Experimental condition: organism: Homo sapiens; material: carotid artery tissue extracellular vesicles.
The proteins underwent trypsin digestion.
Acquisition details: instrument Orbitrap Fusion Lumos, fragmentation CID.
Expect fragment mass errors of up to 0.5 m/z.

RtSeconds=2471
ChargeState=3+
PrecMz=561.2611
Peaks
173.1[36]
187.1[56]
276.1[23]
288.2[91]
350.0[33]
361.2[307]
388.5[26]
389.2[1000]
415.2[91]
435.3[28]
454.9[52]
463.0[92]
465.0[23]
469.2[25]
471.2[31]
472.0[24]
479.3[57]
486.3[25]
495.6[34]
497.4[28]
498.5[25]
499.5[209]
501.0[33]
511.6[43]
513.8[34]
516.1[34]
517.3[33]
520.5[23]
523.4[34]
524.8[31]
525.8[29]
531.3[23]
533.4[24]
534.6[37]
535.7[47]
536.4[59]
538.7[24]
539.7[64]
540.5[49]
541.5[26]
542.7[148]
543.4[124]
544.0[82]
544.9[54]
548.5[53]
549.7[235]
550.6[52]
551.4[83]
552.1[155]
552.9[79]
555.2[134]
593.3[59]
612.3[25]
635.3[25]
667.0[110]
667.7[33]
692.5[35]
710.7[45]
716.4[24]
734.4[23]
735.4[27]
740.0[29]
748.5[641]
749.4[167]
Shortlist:
1) GEM[Dioxidation]M[Oxidation]DLQHGSLFLR | high
Elemental formula: C70H112N20O24S2
Error: +0.9 ppm
Matched intensity: 28%
Cleavages seen: 10 of 13
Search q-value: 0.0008
Protein: L-lactate dehydrogenase A chain (LDHA, P00338)
Location: 60-73
Taxon: Homo sapiens
Residues whose order the peaks leave open: M4-D5, L6-Q7, L13-R14
Annotated peaks: 288.2 [y2] | 435.3 [y3] | 548.5 [y4] | 635.3 [y5] | 692.5 [y6] | 415.2 [y7++] | 667.0 [y11++] | 748.5 [y12++] | 499.5 [y12+++] | 542.7 [y13+++] | 187.1 [b2] | 612.3 [b5]